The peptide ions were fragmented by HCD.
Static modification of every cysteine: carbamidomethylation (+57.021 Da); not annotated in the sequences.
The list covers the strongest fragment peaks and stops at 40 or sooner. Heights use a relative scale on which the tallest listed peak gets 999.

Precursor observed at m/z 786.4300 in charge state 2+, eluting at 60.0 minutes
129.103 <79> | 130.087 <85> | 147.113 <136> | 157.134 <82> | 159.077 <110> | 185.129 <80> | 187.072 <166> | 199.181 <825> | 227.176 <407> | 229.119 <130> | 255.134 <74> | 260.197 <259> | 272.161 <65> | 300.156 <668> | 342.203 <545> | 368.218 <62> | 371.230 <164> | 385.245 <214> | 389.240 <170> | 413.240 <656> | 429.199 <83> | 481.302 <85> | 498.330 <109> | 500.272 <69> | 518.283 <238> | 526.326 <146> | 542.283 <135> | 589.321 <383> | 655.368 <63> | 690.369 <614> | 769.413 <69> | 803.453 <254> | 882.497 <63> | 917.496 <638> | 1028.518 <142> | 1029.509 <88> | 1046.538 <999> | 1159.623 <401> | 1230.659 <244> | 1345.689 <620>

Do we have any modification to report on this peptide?
No, none.

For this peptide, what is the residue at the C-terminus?
Lysine [K].

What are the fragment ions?
1046.538 [y9] | 199.181 [a2] | 300.156 [internal LDA] | 413.240 [b4] | 917.496 [y8] | 1345.689 [y12] | 690.369 [y6] | 342.203 [b3] | 227.176 [b2] | 1159.623 [y10] | 589.321 [y5] | 260.197 [y2] | 803.453 [y7] | 1230.659 [y11] | 518.283 [y4] | 385.245 [a4] | 389.240 [y3] | 187.072 [internal DA] | 371.230 [y3-H2O] | 526.326 [b5] | 147.113 [y1] | 229.119 [internal LD] | 159.077 [internal DA-CO] | 498.330 [a5] | 1029.509 [y9-NH3] | 130.087 [y1-NH3] | 429.199 [internal DALE] | 157.134 [internal AL-CO] | 185.129 [internal AL] | 129.103 [y1-H2O] | 769.413 [b7] | 500.272 [y4-H2O] | 655.368 [b6] | 882.497 [b8]

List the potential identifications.
ILDALENLTAEELK
Conf.: very high, 99%
Could also be: none in contention

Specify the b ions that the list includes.
b2, b3, b4, b5, b6, b7 and b8.